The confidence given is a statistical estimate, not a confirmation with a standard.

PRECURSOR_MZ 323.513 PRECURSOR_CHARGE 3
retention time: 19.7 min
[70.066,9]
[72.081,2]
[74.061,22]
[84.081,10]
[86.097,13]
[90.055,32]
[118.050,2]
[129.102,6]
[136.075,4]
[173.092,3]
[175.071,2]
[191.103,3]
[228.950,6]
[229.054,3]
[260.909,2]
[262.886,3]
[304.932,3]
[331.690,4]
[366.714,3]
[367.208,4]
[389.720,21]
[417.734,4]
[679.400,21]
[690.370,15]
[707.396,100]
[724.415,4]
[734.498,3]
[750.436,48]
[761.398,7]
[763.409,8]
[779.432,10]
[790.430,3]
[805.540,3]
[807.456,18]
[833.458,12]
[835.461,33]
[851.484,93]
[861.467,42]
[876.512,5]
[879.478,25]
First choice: APRRPEATA [0.90]
Elemental formula: C40H69N15O13
Theoretical neutral mass: 967.5199 Da
Bond coverage: 3 of 8
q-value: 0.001
Protein match: Type 2 DNA topoisomerase 6 subunit B-like (TOP6BL, Q8N6T0)
Protein positions: 452-460
Organism: Homo sapiens
Observed mass: 967.517 Da
What each peak is:
[70.066,9] "imm P"
[72.081,2] "?"
[74.061,22] "imm T"
[84.081,10] "?"
[86.097,13] "?"
[90.055,32] "y1+"
[118.050,2] "?"
[129.102,6] "?"
[136.075,4] "?"
[173.092,3] "y2-H2O+"
[175.071,2] "?"
[191.103,3] "y2+"
[228.950,6] "?"
[229.054,3] "?"
[260.909,2] "?"
[262.886,3] "?"
[304.932,3] "?"
[331.690,4] "?"
[366.714,3] "?"
[367.208,4] "?"
[389.720,21] "b7++"
[417.734,4] "?"
[679.400,21] "a6+"
[690.370,15] "b6-NH3+"
[707.396,100] "b6+"
[724.415,4] "?"
[734.498,3] "?"
[750.436,48] "?"
[761.398,7] "?"
[763.409,8] "?"
[779.432,10] "?"
[790.430,3] "?"
[805.540,3] "?"
[807.456,18] "?"
[833.458,12] "?"
[835.461,33] "?"
[851.484,93] "a8+"
[861.467,42] "b8-H2O+"
[876.512,5] "?"
[879.478,25] "b8+"

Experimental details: In terms of species, the sample is from Homo sapiens. Recorded for this sample: extract: MHC class I immunoprecipitated peptides. Take into account that no protease digestion was applied to these peptides. Spectra from orbitrap.